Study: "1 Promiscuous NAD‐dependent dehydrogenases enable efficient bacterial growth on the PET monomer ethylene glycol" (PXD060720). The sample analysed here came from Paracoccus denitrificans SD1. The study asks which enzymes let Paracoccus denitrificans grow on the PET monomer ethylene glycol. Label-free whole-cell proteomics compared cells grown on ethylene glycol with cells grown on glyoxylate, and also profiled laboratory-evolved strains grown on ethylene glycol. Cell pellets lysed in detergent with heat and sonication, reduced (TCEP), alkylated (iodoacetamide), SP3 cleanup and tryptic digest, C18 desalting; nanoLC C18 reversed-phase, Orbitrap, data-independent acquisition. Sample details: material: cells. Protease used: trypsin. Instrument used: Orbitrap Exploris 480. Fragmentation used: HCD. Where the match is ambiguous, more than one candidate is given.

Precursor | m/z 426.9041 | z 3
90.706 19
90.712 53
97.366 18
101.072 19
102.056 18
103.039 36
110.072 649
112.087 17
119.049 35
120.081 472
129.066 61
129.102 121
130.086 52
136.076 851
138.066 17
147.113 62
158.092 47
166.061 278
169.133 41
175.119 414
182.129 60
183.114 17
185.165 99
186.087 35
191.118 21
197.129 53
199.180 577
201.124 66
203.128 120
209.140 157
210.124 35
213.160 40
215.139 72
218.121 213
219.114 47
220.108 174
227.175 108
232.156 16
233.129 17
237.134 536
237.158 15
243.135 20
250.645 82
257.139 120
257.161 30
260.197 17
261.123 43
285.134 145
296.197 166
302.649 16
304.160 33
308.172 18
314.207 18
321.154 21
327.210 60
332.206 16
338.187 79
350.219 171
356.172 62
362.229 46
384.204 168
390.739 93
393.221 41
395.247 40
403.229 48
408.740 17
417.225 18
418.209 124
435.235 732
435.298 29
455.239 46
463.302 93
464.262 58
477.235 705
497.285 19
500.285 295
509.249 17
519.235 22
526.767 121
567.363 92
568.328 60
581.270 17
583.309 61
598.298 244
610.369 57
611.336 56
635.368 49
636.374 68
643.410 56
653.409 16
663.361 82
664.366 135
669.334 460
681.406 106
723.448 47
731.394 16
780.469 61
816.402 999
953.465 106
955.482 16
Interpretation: LIVHFAYPYR (almost certain, 99%)
Modifications: none | Formula: C64H91N15O13 | Monoisotopic mass: 1277.6921 Da | Precursor mass error: -1.3 ppm | Share of listed intensity explained: 73% | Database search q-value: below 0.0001 | Organism: Paracoccus denitrificans
What each peak is: 110.07 (Imm-H), 112.09 (Imm-R-NH3), 120.08 (Imm-F), 136.08 (Imm-Y), 158.09 (y1-NH3), 175.12 (y1), 185.17 (internal-IV-CO), 191.12 (internal-FA-CO), 199.18 (a2), 209.14 (internal-VH-CO), 213.16 (internal-IV), 218.12 (y3++), 219.11 (internal-FA), 227.18 (b2), 232.16 (b4++), 233.13 (internal-YP-CO), 237.13 (internal-VH), 257.14 (internal-HF-CO), 261.12 (internal-YP), 285.13 (internal-HF), 321.15 (y2-NH3), 332.21 (b6-H2O++), 338.19 (y2), 350.22 (internal-IVH), 356.17 (internal-HFA), 384.20 (internal-VHF), 417.23 (y3-H2O), 418.21 (y3-NH3), 435.24 (y3), 455.24 (internal-VHFA), 463.30 (b4), 477.24 (y7++), 497.29 (internal-IVHF), 519.24 (internal-HFAY), 526.77 (y8++), 581.27 (y4-NH3), 583.31 (y9++), 598.30 (y4), 610.37 (b5), 653.41 (a6), 669.33 (y5), 681.41 (b6), 816.40 (y6), 953.47 (y7)